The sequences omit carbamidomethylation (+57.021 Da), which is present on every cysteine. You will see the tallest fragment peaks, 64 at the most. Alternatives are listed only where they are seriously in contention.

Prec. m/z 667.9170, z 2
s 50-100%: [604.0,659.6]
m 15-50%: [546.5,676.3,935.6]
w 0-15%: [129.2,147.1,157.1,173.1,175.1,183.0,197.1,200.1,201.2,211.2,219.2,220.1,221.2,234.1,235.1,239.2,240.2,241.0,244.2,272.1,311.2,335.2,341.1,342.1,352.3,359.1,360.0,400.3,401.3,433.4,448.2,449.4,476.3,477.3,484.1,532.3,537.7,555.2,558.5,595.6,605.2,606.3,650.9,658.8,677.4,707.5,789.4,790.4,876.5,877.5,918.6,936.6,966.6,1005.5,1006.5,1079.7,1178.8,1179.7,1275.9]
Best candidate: RVIPAAVIDRPK
Reliability: 99%
Other possibilities: none in contention
Modifications: none | Monoisotopic mass: 1333.8194 Da | Error: +0.0 ppm | Share of listed intensity explained: 26% | Bonds covered: 7 of 11 | From protein: asparagine synthase (glutamine-hydrolyzing) (MSMEI_2532, I7FBU9) | Location: 512-523 | Protein's organism: Mycolicibacterium smegmatis | Order not fixed by the main ion series: P4-V7, I8-D9
Assigned peaks: 147.1 [y1+] | 244.2 [y2+] | 400.3 [y3+] | 966.6 [y9+] | 1079.7 [y10+] | 1178.8 [y11+] | 707.5 [b7+] | 935.6 [b9+] | 546.5 [b10++] | 239.2 [b2-NH3+] | 352.3 [b3-NH3+] | 448.2 [b4-H2O+] | 449.4 [b4-NH3+] | 918.6 [b9-NH3+] | 341.1 [a3+] | 401.3 [y3+ 13C] | 936.6 [b9+ 13C] | 1179.7 [y11+ 13C]

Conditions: Material from Mycolicibacterium smegmatis was analysed. Sample details: material: whole cells; medium: Middlebrook 7H9; time: mid-exponential phase (OD600 0.8); genotype: wild type. The sample was digested using trypsin. Mass spectrometer: Orbitrap Fusion. Fragments were measured at unit resolution, so match them within 0.5 m/z.